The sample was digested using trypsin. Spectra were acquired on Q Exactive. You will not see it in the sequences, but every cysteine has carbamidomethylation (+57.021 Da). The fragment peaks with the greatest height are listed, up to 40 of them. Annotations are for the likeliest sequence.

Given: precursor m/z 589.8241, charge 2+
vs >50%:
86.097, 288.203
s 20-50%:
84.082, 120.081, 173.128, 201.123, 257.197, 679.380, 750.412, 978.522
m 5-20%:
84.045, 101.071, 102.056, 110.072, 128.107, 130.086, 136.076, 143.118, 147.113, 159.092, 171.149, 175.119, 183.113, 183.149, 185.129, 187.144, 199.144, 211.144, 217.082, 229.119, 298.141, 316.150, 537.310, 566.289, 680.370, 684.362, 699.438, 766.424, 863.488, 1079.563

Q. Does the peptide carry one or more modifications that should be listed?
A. Modifications to report: none.

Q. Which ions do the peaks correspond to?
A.
imm. L/I: 86.097
y2: 288.203
y6: 750.412
y8: 978.522
b2: 201.123
a2: 173.128
y5: 679.380
imm. Y: 136.076
b3-H2O: 298.141
b3: 316.150
y7: 863.488
y1: 175.119
b2-H2O: 183.113
y4: 566.289
internal LA: 185.129
y9: 1079.563
internal TD: 217.082
internal DL: 229.119

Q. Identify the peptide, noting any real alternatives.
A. VTDLALYDIR 0.99

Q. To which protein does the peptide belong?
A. Malate dehydrogenase (MDH1-1, Q5AMP4), residues 43 to 52.

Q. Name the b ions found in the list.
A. b2 and b3.

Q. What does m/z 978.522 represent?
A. Ion: y8. m/z: 978.522. Corresponds to the last 8 residues (DLALYDIR), charge 1+.

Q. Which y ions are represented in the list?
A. y1, y2, y4, y5, y6, y7, y8 and y9.